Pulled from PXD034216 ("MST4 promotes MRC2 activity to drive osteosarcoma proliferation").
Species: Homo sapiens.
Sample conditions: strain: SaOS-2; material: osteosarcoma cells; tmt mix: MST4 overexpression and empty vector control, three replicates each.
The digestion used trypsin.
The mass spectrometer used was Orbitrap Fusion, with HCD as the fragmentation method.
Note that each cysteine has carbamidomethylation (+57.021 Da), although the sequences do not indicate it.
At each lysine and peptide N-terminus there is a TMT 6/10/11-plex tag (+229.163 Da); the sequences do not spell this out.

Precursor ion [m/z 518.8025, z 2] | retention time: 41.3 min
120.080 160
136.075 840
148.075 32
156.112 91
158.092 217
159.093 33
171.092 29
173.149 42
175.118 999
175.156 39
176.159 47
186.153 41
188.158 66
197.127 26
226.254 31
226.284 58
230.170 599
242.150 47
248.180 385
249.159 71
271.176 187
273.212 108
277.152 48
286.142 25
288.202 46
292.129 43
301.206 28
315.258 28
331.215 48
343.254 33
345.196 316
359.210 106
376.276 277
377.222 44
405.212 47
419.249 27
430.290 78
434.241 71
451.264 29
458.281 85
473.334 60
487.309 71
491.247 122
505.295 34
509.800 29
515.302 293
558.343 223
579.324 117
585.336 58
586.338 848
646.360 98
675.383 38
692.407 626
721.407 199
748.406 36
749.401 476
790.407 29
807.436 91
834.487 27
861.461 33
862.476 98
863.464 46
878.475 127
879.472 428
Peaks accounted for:
y1	175.118
y2	288.202
y3	451.264
y5	579.324
y6	692.407
b1	345.196
b2	458.281
b3	515.302
b4	586.338
b5	749.401
y1-NH3	158.092
y2-NH3	271.176
y3-NH3	434.241
y6-NH3	675.383
a2	430.290
a3	487.309
a4	558.343
a5	721.407
p-H2O^2	509.800
internal-LGA	242.150
internal-YL-CO	249.159
internal-YL	277.152
internal-GAY	292.129
internal-LGAY	405.212
immonium Y	136.075
intact tag	230.170
Best candidate: DLGAYLR, secure
Mods: only the fixed ones
Calculated mass: 1035.5916 Da
Bonds covered: 6 of 6
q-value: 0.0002
Protein: Ubiquinol-cytochrome c reductase complex assembly factor 2 (UQCC2, Q9BRT2)
Residues: 26-32
Protein's organism: Homo sapiens
Measured neutral mass: 1035.590 Da
Order not shown by the fragments: none